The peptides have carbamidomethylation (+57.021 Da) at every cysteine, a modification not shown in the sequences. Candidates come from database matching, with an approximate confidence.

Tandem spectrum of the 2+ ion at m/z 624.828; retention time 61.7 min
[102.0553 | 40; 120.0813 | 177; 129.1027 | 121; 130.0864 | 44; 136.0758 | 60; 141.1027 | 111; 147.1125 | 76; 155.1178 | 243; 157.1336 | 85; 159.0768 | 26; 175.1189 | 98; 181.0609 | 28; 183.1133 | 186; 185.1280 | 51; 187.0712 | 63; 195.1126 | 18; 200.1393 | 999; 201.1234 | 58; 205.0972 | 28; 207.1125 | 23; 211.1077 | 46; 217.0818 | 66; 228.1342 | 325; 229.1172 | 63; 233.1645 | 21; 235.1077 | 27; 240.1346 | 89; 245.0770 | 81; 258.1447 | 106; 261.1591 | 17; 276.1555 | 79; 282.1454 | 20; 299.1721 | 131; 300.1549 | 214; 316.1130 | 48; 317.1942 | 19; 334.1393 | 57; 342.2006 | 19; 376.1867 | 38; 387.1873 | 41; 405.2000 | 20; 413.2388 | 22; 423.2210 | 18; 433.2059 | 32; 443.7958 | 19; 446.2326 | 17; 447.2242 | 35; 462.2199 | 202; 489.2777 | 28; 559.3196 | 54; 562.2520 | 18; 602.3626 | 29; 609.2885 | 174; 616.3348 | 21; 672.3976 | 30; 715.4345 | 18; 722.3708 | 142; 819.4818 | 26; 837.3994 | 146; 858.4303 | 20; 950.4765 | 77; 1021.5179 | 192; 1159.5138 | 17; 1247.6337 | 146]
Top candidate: NIAIDLFGEEK - almost certain, 99%
Calculated monoisotopic mass: 1247.6398 Da
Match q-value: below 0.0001
Measured neutral mass: 1247.641 Da
Stretches of unproven order: N1-I2
What each peak is: y1 at 147.11 | y2 at 276.16 | y3 at 405.20 | y4 at 462.22 | y5 at 609.29 | y6 at 722.37 | y7 at 837.40 | y8 at 950.48 | y9 at 1021.52 | b2 at 228.13 | b3 at 299.17 | y1-H2O at 129.10 | y1-NH3 at 130.09 | y2-H2O at 258.14 | y3-H2O at 387.19 | b2-NH3 at 211.11 | b3-NH3 at 282.15 | a2 at 200.14 | internal IA-CO at 157.13 | internal GE-CO at 159.08 | internal IA at 185.13 | internal GE at 187.07 | internal ID-CO at 201.12 | internal FG at 205.10 | internal ID at 229.12 | internal LF-CO at 233.16 | internal LF at 261.16 | internal AID at 300.15 | internal GEE at 316.11 | internal FGE at 334.14 | internal IDL at 342.20 | internal DLF at 376.19 | internal IAID at 413.24 | internal DLFG at 433.21 | internal LFGE at 447.22 | imm. E at 102.06 | imm. F at 120.08

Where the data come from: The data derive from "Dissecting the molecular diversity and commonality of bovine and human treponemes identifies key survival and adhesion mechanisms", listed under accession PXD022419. Experimental condition: material: cell pellet. Cleaved with trypsin. The mass spectrometer used for acquisition was Q Exactive.